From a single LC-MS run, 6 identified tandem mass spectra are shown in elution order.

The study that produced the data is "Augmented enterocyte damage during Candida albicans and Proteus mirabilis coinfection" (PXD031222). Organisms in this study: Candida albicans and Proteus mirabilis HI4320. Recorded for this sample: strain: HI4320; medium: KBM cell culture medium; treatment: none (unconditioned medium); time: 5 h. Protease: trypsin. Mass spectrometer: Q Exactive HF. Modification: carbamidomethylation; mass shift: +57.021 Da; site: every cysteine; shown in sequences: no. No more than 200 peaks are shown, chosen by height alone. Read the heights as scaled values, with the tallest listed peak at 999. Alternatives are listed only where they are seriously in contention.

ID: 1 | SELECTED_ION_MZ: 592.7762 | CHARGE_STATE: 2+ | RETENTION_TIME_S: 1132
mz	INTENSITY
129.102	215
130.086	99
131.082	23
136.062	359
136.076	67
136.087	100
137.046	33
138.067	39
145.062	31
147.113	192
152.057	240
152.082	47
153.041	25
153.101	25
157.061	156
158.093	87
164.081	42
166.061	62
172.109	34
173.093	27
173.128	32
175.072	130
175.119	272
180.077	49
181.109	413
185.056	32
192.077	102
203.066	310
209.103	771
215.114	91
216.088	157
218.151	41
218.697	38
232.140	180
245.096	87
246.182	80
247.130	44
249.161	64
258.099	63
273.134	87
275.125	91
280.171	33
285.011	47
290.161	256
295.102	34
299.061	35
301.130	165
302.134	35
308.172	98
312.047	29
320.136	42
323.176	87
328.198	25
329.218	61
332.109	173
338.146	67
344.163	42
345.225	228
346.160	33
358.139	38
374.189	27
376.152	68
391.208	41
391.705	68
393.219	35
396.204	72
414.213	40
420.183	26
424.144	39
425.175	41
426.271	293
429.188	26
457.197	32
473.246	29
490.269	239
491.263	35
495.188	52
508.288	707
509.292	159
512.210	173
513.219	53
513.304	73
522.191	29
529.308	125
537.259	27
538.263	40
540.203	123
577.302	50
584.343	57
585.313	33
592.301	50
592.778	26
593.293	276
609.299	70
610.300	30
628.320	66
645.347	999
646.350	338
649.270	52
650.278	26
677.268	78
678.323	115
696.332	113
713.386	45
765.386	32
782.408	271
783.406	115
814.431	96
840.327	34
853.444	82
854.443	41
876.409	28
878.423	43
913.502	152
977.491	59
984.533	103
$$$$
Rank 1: SDEAHHYLGR
Estimated probability: 0.99
Modifications: none
Source protein: Na(+)-translocating NADH-quinone reductase subunit A (nqrA, B4EUT4)
Taxon: Proteus mirabilis
Order taken from the database: S1-D2
Identified fragments:
| m/z | ion |
|---|---|
| 136.076 | Imm-Y |
| 158.093 | y1-NH3+ |
| 175.072 | a2+ |
| 175.119 | y1+ |
| 185.056 | b2-H2O+ |
| 203.066 | b2+ |
| 215.114 | y2-NH3+ |
| 232.140 | y2+ |
| 320.136 | internal EAH-H2O |
| 323.176 | y5++ |
| 328.198 | y3-NH3+ |
| 332.109 | b3+ |
| 338.146 | internal EAH |
| 345.225 | y3+ |
| 346.160 | internal AHH |
| 391.705 | y6++ |
| 414.213 | internal HYL |
| 491.263 | y4-NH3+ |
| 508.288 | y4+ |
| 509.292 | y4+ iso1 |
| 512.210 | a5+ |
| 522.191 | b5-H2O+ |
| 540.203 | b5+ |
| 592.778 | precursor++ |
| 628.320 | y5-NH3+ |
| 645.347 | y5+ |
| 646.350 | y5+ iso1 |
| 649.270 | a6+ |
| 650.278 | a6+ iso1 |
| 677.268 | b6+ |
| 765.386 | y6-NH3+ |
| 782.408 | y6+ |
| 783.406 | y6+ iso1 |
| 840.327 | b7+ |
| 853.444 | y7+ |
| 854.443 | y7+ iso1 |
Likely co-fragmented peptide: HAVTEASPM(ox)VK/2 at m/z 593.30, with y1+ 147.113, b2+ 209.103, y2+ 246.182, b3+ 308.172, y3+ 393.219, y4+ 490.269, b5+ 538.263, y5+ 577.302, b6+ 609.299, b7+ 696.332, y9+ 977.491

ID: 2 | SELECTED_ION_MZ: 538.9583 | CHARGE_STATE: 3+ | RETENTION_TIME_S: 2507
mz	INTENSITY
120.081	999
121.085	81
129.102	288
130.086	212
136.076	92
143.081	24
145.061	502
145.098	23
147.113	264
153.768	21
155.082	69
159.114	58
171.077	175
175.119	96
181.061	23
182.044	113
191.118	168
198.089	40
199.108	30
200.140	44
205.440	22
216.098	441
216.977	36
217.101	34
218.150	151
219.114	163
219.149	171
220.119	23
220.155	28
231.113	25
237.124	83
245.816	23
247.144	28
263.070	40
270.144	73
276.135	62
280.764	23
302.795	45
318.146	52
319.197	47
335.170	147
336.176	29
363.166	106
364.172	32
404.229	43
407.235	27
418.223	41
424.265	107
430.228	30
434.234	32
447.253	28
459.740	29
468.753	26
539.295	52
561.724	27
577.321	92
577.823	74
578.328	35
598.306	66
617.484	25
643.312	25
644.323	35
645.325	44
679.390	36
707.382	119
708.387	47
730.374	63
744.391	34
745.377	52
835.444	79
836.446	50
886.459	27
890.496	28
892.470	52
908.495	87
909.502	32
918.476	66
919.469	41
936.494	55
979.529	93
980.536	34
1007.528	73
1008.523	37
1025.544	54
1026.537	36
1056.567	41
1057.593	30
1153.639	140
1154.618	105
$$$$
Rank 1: SGAFVPGIRPGEQTAK
Estimated probability: 0.99
Modifications: none
Source protein: Protein translocase subunit SecY (secY, B4F1K4)
Taxon: Proteus mirabilis
Order taken from the database: S1-G2, G7-R9, P10-E12
Identified fragments:
| m/z | ion |
|---|---|
| 120.081 | Imm-F |
| 121.085 | Imm-F iso1 |
| 129.102 | y1-H2O+ |
| 130.086 | y1-NH3+ |
| 145.061 | b2+ |
| 147.113 | y1+ |
| 155.082 | internal PG |
| 191.118 | internal AF-CO |
| 198.089 | b3-H2O+ |
| 200.140 | y2-H2O+ |
| 216.098 | b3+ |
| 217.101 | b3+ iso1 |
| 218.150 | y2+ |
| 219.114 | internal AF |
| 219.149 | internal FV-CO |
| 220.119 | internal AF iso1 |
| 220.155 | internal FV-CO iso1 |
| 247.144 | internal FV |
| 276.135 | internal GAF |
| 319.197 | y3+ |
| 335.170 | a4+ |
| 336.176 | a4+ iso1 |
| 363.166 | b4+ |
| 364.172 | b4+ iso1 |
| 424.265 | internal PGIR |
| 430.228 | y4-NH3+ |
| 447.253 | y4+ |
| 577.321 | y11++ |
| 577.823 | y11++ iso1 |
| 578.328 | y11++ iso2 |
| 598.306 | b7-H2O+ |
| 730.374 | y7+ |
| 1056.567 | y10+ |
| 1153.639 | y11+ |

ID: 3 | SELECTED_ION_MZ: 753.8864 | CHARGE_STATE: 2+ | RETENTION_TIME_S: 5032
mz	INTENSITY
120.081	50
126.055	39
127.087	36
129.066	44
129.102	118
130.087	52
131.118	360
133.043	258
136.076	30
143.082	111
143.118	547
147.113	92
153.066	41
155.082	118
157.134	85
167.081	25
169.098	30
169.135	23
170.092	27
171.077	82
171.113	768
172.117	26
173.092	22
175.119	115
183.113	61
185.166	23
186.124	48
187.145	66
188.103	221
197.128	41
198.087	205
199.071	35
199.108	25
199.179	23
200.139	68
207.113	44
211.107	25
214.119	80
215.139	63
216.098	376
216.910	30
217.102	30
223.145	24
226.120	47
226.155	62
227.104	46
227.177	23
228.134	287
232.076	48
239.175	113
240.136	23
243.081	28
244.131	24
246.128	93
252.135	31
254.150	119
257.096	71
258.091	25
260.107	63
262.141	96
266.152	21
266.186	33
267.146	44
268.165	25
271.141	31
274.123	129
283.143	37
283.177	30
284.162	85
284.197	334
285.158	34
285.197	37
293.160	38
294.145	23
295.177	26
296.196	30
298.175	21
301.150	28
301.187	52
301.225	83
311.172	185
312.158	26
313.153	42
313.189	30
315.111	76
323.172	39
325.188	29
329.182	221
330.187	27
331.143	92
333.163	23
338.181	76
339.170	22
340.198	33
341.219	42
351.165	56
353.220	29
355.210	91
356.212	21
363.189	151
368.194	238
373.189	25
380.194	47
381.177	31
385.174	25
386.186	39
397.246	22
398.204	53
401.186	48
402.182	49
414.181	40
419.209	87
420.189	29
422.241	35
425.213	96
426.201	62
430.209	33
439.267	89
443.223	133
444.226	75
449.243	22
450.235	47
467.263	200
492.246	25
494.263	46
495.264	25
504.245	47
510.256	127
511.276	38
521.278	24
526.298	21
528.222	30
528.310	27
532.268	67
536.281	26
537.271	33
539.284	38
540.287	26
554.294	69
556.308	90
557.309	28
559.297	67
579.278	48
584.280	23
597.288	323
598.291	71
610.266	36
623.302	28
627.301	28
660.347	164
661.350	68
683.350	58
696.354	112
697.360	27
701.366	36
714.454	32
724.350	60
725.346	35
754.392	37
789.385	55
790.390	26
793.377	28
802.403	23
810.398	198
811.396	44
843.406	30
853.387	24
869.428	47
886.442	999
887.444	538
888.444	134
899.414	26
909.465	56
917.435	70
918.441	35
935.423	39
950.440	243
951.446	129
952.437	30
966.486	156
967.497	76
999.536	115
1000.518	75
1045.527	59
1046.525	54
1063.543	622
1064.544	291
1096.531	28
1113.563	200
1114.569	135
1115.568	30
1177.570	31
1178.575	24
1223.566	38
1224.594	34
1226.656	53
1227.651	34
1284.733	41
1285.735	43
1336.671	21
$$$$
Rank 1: AVLCPGVNVSFTDK
Estimated probability: 0.99
Modifications: only the fixed ones
Source protein: DNA topoisomerase 4 subunit B (parE, B4F2J3)
Taxon: Proteus mirabilis
Order taken from the database: A1-V2
Identified fragments:
| m/z | ion |
|---|---|
| 120.081 | Imm-F |
| 129.102 | y1-H2O+ |
| 130.087 | y1-NH3+ |
| 133.043 | Imm-C(cam) |
| 143.118 | a2+ |
| 147.113 | y1+ |
| 171.113 | b2+ |
| 172.117 | b2+ iso1 |
| 244.131 | y2-H2O+ |
| 254.150 | internal PGV |
| 262.141 | y2+ |
| 266.186 | b3-H2O+ |
| 271.141 | internal GVN |
| 283.143 | internal NVS-H2O |
| 284.197 | b3+ |
| 301.150 | internal NVS |
| 313.189 | internal VNV |
| 315.111 | internal CPG |
| 363.189 | y3+ |
| 368.194 | internal PGVN |
| 373.189 | internal VLC |
| 414.181 | internal CPGV |
| 467.263 | internal PGVNV |
| 492.246 | y4-H2O+ |
| 510.256 | y4+ |
| 532.268 | y10++ |
| 554.294 | internal PGVNVS |
| 579.278 | y5-H2O+ |
| 597.288 | y5+ |
| 598.291 | y5+ iso1 |
| 696.354 | y6+ |
| 697.360 | y6+ iso1 |
| 793.377 | y7-NH3+ |
| 810.398 | y7+ |
| 811.396 | y7+ iso1 |
| 909.465 | y8+ |
| 966.486 | y9+ |
| 967.497 | y9+ iso1 |
| 1045.527 | y10-H2O+ |
| 1046.525 | y10-H2O+ iso1 |
| 1063.543 | y10+ |
| 1064.544 | y10+ iso1 |
| 1223.566 | y11+ |
| 1336.671 | y12+ |
Likely co-fragmented peptide: NTLNLPETGFPM(ox)R/2 at m/z 753.37, with y1+ 175.119, b2+ 216.098, b3+ 329.182, y3+ 419.209, b4+ 443.223, b5+ 556.308, y5+ 623.302, y6+ 724.350, y7+ 853.387, y8+ 950.440, y10+ 1177.570

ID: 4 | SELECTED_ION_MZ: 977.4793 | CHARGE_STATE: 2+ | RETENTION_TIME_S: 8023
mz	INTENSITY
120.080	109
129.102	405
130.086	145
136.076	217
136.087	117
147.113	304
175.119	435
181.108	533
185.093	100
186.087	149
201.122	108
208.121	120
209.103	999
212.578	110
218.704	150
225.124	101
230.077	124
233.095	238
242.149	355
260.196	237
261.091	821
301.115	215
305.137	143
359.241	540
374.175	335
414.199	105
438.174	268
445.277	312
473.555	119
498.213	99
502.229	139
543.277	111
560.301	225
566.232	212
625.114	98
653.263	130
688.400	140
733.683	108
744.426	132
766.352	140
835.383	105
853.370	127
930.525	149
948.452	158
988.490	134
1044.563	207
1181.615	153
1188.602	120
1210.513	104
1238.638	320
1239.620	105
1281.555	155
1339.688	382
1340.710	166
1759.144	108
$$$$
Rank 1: HANDQSLSIEDAIDNALK
Estimated probability: 0.99
Modifications: none
Source protein: PTS-dependent dihydroxyacetone kinase, ADP-binding subunit (dhaL, B4EW91)
Taxon: Proteus mirabilis
Order taken from the database: H1-A2, N3-D4, E10-D11, N15-A16
Identified fragments:
| m/z | ion |
|---|---|
| 129.102 | y1-H2O+ |
| 130.086 | y1-NH3+ |
| 147.113 | y1+ |
| 181.108 | a2+ |
| 186.087 | internal AN |
| 201.122 | internal SL |
| 209.103 | b2+ |
| 230.077 | internal ND |
| 260.196 | y2+ |
| 301.115 | internal AND |
| 305.137 | b3-H2O+ |
| 414.199 | internal AIDN |
| 438.174 | b4+ |
| 445.277 | y4+ |
| 543.277 | y5-NH3+ |
| 560.301 | y5+ |
| 566.232 | b5+ |
| 653.263 | b6+ |
| 744.426 | y7+ |
| 766.352 | b7+ |
| 835.383 | b8-H2O+ |
| 853.370 | b8+ |
| 948.452 | b9-H2O+ |
| 988.490 | y9+ |
| 1188.602 | y11+ |
| 1210.513 | b11+ |
| 1281.555 | b12+ |
Likely co-fragmented peptide: MELQITGHNIELTDALR/2 at m/z 977.51, with y1+ 175.119, b2+ 261.091, y3+ 359.241, b3+ 374.175, b4+ 502.229, y6+ 688.400, y8+ 930.525, y9+ 1044.563, y12+ 1339.688

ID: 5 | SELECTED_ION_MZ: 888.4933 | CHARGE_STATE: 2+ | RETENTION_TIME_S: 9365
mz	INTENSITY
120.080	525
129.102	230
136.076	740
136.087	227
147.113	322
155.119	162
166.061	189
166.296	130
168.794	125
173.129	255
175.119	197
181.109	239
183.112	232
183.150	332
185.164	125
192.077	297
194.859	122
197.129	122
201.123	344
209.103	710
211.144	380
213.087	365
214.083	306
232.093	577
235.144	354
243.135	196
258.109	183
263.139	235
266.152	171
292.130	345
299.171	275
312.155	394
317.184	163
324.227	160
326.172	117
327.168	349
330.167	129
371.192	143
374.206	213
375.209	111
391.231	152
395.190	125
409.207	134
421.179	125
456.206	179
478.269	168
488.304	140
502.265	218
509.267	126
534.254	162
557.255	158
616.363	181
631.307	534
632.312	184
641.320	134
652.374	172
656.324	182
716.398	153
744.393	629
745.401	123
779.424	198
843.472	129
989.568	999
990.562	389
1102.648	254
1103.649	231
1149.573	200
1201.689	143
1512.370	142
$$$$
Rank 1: SGSIETVLPLYQELVK
Estimated probability: 0.99
Modifications: none
Source protein: ABM domain-containing protein (PMI1361, B4EWJ1)
Taxon: Proteus mirabilis
Order taken from the database: S1-S3, E5-V7, P9-L10, E13-V15
Identified fragments:
| m/z | ion |
|---|---|
| 129.102 | y1-H2O+ |
| 136.076 | Imm-Y |
| 147.113 | y1+ |
| 214.083 | b3-H2O+ |
| 232.093 | b3+ |
| 312.155 | internal SIE-H2O |
| 324.227 | internal LPL |
| 327.168 | b4-H2O+ |
| 330.167 | internal SIE |
| 371.192 | internal QEL |
| 374.206 | internal PLY |
| 375.209 | internal PLY iso1 |
| 456.206 | b5-H2O+ |
| 488.304 | y4+ |
| 502.265 | internal PLYQ |
| 534.254 | internal LYQE |
| 557.255 | b6-H2O+ |
| 616.363 | y5+ |
| 631.307 | internal PLYQE |
| 632.312 | internal PLYQE iso1 |
| 656.324 | b7-H2O+ |
| 716.398 | y12++ |
| 744.393 | internal PLYQEL |
| 745.401 | internal PLYQEL iso1 |
| 779.424 | y6+ |
| 989.568 | y8+ |
| 1102.648 | y9+ |
| 1103.649 | y9+ iso1 |

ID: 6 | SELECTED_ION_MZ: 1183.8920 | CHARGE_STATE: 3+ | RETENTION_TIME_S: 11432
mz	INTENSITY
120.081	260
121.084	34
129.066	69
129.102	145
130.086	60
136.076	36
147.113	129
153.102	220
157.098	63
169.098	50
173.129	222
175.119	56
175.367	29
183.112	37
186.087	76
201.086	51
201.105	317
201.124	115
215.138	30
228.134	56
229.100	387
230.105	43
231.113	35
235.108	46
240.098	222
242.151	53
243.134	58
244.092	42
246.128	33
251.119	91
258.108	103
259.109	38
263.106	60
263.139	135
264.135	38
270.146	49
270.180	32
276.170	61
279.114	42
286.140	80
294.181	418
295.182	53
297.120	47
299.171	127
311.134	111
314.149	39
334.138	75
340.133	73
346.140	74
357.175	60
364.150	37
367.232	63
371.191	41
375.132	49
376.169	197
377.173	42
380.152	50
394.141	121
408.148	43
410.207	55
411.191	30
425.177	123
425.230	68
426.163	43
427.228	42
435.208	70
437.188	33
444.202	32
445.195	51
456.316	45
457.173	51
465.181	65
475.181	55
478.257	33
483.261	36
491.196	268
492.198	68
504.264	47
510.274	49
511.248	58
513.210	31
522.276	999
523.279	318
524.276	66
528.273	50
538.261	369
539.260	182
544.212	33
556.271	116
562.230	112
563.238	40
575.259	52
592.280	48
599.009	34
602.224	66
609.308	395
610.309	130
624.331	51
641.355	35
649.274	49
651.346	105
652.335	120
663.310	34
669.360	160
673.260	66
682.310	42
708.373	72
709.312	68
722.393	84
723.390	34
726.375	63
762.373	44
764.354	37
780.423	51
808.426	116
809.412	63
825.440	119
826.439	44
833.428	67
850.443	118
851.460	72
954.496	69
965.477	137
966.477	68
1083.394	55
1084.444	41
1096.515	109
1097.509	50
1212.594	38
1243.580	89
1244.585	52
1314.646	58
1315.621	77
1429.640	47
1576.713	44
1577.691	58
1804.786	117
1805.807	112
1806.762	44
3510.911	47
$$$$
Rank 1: EQANLLGVEFDTVSIEPMFDAFMDQLSPMFK
Estimated probability: 0.99
Modifications: none
Source protein: Glutamine-dependent NAD(+) synthetase (nadE, B4EZV9)
Taxon: Proteus mirabilis
Order taken from the database: E1-Q2, A3-L5, F10-E16, P17-M18
Identified fragments:
| m/z | ion |
|---|---|
| 120.081 | Imm-F |
| 121.084 | Imm-F iso1 |
| 129.102 | y1-H2O+ |
| 130.086 | y1-NH3+ |
| 147.113 | y1+ |
| 157.098 | internal GV |
| 173.129 | internal TV-CO |
| 183.112 | internal TV-H2O |
| 186.087 | internal AN |
| 201.105 | internal PM-CO |
| 201.124 | internal TV |
| 215.138 | internal IE-CO |
| 228.134 | internal NL |
| 229.100 | internal PM |
| 230.105 | internal PM iso1 |
| 240.098 | b2-H2O+ |
| 242.151 | internal QL |
| 243.134 | internal IE |
| 244.092 | internal DQ |
| 251.119 | internal MF-CO |
| 258.108 | b2+ |
| 259.109 | b2+ iso1 |
| 270.180 | internal LGV |
| 276.170 | y2-H2O+ |
| 279.114 | internal MF |
| 286.140 | internal GVE |
| 294.181 | y2+ |
| 295.182 | y2+ iso1 |
| 299.171 | internal ANL |
| 311.134 | b3-H2O+ |
| 334.138 | internal FDA |
| 346.140 | internal FDT-H2O |
| 357.175 | internal DQL |
| 364.150 | internal FDT |
| 375.132 | internal MDQ |
| 376.169 | internal PMF |
| 377.173 | internal PMF iso1 |
| 394.141 | internal MFD |
| 425.177 | b4-H2O+ |
| 425.230 | y3+ |
| 426.163 | b4-NH3+ |
| 427.228 | internal QANL |
| 465.181 | internal MFDA |
| 491.196 | internal PMFD |
| 492.198 | internal PMFD iso1 |
| 504.264 | y4-H2O+ |
| 522.276 | y4+ |
| 523.279 | y4+ iso1 |
| 528.273 | a5+ |
| 538.261 | b5-H2O+ |
| 539.260 | b5-H2O+ iso1 |
| 556.271 | b5+ |
| 562.230 | internal PMFDA |
| 563.238 | internal PMFDA iso1 |
| 592.280 | y5-NH3+ |
| 609.308 | y5+ |
| 610.309 | y5+ iso1 |
| 651.346 | b6-H2O+ |
| 652.335 | b6-NH3+ |
| 669.360 | b6+ |
| 708.373 | b7-H2O+ |
| 722.393 | y6+ |
| 723.390 | y6+ iso1 |
| 726.375 | b7+ |
| 808.426 | b8-NH3+ |
| 825.440 | b8+ |
| 826.439 | b8+ iso1 |
| 833.428 | y7-NH3+ |
| 850.443 | y7+ |
| 954.496 | b9+ |
| 965.477 | y8+ |
| 966.477 | y8+ iso1 |
| 1096.515 | y9+ |
| 1097.509 | y9+ iso1 |
| 1243.580 | y10+ |
| 1244.585 | y10+ iso1 |
| 1314.646 | y11+ |
| 1429.640 | y12+ |
| 1576.713 | y13+ |
| 1804.786 | y15+ |